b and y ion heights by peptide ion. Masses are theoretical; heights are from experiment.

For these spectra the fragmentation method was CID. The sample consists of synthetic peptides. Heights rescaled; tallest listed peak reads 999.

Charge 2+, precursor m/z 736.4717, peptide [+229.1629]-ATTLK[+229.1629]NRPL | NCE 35
301.207 80 b1
385.256 20 y3
402.255 50 b2
485.324 40 y6 2+
487.326 40 b5 2+
499.299 70 y4
503.303 50 b3
535.848 30 y7 2+
544.347 80 b6 2+
586.372 100 y8 2+
616.387 40 b4
622.398 999 b7 2+
670.924 100 b8 2+
856.557 100 y5
969.641 70 y6
973.645 70 b5
1070.688 100 y7
1087.688 50 b6
1171.736 130 y8
1243.789 80 b7

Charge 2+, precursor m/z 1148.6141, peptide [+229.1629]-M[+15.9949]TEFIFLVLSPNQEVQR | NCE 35
377.206 30 b1
402.246 40 y3
478.253 10 b2
531.289 20 y4
607.296 80 b3
659.347 20 y5
754.364 130 b4
773.390 40 y6
867.448 200 b5
870.443 719 y7
957.475 999 y8
960.515 20 y16 2+
1014.517 240 b6
1070.559 829 y9
1127.601 250 b7
1169.627 500 y10
1226.669 380 b8
1282.711 340 y11
1339.753 240 b9
1426.785 120 b10
1429.780 589 y12
1542.864 170 y13
1689.932 170 y14
1818.975 50 y15
1894.982 10 b14
1920.023 80 y16

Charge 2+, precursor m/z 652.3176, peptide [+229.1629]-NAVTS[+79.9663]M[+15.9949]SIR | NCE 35
261.639 20 y4 2+
288.203 170 y2
344.213 320 b1
345.138 80 y5 2+
375.235 230 y3
415.250 240 b2
445.196 110 y7 2+
480.715 20 y8 2+
514.319 420 b3
522.270 999 y4
615.366 320 b4
689.269 80 y5
782.365 30 b5
790.316 140 y6
889.385 90 y7
929.400 120 b6
960.422 120 y8
1016.432 80 b7
1129.516 160 b8

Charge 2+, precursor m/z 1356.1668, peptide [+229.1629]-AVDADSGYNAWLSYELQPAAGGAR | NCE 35
400.276 50 b2
431.236 30 y5
502.273 20 y6
515.303 599 b3
586.340 90 b4
599.326 579 y7
666.849 20 y13 2+
701.367 849 b5
727.385 120 y8
759.889 50 y14 2+
788.399 150 b6
795.407 30 y15 2+
840.469 390 y9
845.420 170 b7
852.429 10 y16 2+
933.960 10 y17 2+
962.471 70 y18 2+
969.511 340 y10
1005.987 50 y19 2+
1008.484 290 b8
1063.500 40 y20 2+
1099.019 70 y21 2+
1122.526 549 b9
1132.575 310 y11
1156.533 30 y22 2+
1193.564 699 b10
1206.067 60 y23 2+
1219.607 999 y12
1332.691 480 y13
1379.643 330 b11
1492.727 470 b12
1518.770 490 y14
1579.759 210 b13
1589.807 549 y15
1703.850 330 y16
1742.822 50 b14
1866.913 140 y17
1871.865 190 b15
1923.935 140 y18
1984.949 140 b16

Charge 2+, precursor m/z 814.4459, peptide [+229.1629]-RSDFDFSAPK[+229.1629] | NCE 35
376.276 110 y1
386.271 70 b1
473.328 559 y2
499.251 10 b6 2+
544.366 90 y3
578.298 20 y8 2+
588.330 370 b3
621.814 10 y9 2+
631.398 60 y4
735.399 120 b4
778.466 999 y5
850.426 989 b5
893.493 40 y6
997.494 30 b6
1040.561 340 y7
1084.526 40 b7
1155.588 230 y8
1242.620 60 y9
1252.616 30 b9

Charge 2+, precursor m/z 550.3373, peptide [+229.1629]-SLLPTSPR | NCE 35
175.119 70 y1
230.629 220 y4 2+
272.172 90 y2
279.156 20 y5 2+
317.202 190 b1
359.204 40 y3
392.240 60 y7 2+
430.286 460 b2
460.251 30 y4
543.370 999 b3
557.304 380 y5
640.423 30 b4
670.388 260 y6
741.471 210 b5
783.472 220 y7
828.503 400 b6
925.556 70 b7

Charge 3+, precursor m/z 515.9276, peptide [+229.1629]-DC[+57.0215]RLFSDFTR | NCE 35
175.119 20 y1
331.168 30 b3 2+
345.197 380 b1
387.710 10 b4 2+
423.235 160 y3
461.244 20 b5 2+
504.760 70 b6 2+
505.228 40 b2
538.262 20 y4
562.274 380 b7 2+
601.293 999 y9 2+
625.294 50 y5
635.808 60 b8 2+
686.332 40 b9 2+
772.362 30 y6
885.446 20 y7

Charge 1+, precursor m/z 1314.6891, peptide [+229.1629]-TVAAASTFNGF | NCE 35
430.286 210 b2
501.323 470 b3
572.361 689 b4
643.398 799 b5
730.430 480 b6
743.336 10 y7
831.477 300 b7
885.410 40 y9
978.546 260 b8
984.479 30 y10
1092.589 999 b9
1149.610 569 b10